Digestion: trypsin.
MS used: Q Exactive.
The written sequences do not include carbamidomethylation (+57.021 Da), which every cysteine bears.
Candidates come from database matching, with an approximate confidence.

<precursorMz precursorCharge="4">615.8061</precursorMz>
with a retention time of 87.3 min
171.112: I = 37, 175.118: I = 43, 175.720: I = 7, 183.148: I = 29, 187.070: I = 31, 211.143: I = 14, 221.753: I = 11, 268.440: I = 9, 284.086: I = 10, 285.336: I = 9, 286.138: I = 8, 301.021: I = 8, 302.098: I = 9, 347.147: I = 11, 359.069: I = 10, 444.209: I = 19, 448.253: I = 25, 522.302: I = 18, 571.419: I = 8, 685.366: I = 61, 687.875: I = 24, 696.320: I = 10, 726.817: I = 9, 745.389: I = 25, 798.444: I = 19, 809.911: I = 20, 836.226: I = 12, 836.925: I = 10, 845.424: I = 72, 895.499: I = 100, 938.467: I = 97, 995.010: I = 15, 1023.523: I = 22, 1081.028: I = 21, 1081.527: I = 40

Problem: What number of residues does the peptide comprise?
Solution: 20 residues long.

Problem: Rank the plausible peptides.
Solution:
1) IGEDGLWAEDRWHPLYYAIR [near certain]

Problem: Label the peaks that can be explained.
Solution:
y7 895.499
y14++ 938.467
y13++ 845.424
y5 685.366
y1 175.118
y17++ M+1 1081.527
b2 171.112
int GE 187.070
int PL-CO 183.148
y7++ 448.253
y11++ 745.389
y10++ 687.875
y16++ 1023.523
y17++ 1081.028
y12++ 809.911
y6 798.444
y4 522.302
y15++ 995.010
int PL 211.143
int GED-H2O 284.086
y13-NH3++ 836.925
int GED 302.098
int DGL 286.138

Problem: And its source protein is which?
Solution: Putative Nitrite oxidoreductase, beta subunit (NITMOv2_4027, A0A0K2GHK9), residues 285 to 304 (not unique: other genes encoding it, 4).